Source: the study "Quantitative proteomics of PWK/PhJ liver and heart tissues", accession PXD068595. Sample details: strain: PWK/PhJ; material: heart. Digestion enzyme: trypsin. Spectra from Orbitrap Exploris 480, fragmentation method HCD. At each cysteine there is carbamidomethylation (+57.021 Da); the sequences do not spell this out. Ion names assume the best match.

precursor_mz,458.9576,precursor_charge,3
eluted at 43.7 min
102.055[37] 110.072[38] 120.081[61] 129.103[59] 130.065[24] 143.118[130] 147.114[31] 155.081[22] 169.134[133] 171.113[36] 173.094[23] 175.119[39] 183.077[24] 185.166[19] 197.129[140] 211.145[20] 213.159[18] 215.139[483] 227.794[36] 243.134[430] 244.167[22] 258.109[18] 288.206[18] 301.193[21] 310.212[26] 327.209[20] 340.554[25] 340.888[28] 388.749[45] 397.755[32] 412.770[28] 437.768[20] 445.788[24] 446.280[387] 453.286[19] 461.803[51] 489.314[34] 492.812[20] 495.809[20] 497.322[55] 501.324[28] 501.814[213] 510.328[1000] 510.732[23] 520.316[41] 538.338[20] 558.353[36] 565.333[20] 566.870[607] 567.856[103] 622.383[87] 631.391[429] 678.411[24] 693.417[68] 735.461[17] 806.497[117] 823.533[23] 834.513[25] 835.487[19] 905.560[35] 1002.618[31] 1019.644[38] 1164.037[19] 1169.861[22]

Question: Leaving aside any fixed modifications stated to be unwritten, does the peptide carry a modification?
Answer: No.

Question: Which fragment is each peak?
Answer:
ion	m/z
y1	147.11
y2	244.17
y4	497.32
y5++	327.21
y7	823.53
y8++	461.80
y9	1019.64
y9++	510.33
y9+++	340.55
y10++	566.87
y11++	631.39
b2	243.13
y1-H2O	129.10
y6-NH3	693.42
y7-NH3	806.50
y8-NH3	905.56
y9-NH3	1002.62
y9-NH3++	501.81
y10-NH3++	558.35
y11-H2O++	622.38
a2	215.14
parent-NH3+++	453.29
internal IG-CO	143.12
internal PV-CO	169.13
internal IG	171.11
internal VI-CO	185.17
internal PV	197.13
internal IP	211.15
internal VI	213.16
internal IPV	310.21
imm. E	102.06
y9+++ M+1	340.89

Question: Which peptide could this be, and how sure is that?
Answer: IEIPVIGRPRPK
Posterior probability: 0.99